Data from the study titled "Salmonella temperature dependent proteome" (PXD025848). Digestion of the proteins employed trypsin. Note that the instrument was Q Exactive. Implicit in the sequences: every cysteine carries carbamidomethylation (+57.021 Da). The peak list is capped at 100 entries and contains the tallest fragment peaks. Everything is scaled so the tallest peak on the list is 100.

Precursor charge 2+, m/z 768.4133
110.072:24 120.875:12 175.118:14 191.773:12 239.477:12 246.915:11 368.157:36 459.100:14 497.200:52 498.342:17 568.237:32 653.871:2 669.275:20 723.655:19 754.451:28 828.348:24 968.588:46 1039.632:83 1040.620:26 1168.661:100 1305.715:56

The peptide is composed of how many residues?
Length: 13 residues.

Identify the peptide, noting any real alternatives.
[+42.0106]-STHEATLQQPLLR [very high]

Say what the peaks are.
- y10, 1168.66
- y9, 1039.63
- y11, 1305.72
- b4, 497.20
- y8, 968.59
- b3, 368.16
- b5, 568.24
- y6, 754.45
- Imm-H, 110.07
- b6, 669.28
- y4, 498.34
- y1, 175.12

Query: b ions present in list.
b3, b4, b5 and b6.

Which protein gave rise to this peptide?
Dipeptide transporter ATP-binding subunit (dppF, A0A0F6B8A9, Salmonella typhimurium), residues 2 to 14; the same sequence is also encoded elsewhere (other genes: 7).

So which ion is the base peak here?
That peak, m/z 1168.661, is y10: the last 10 residues (EATLQQPLLR), charge 1+.

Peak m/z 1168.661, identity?
That's y10 at m/z 1168.661, in other words the last 10 residues (EATLQQPLLR), charge 1+.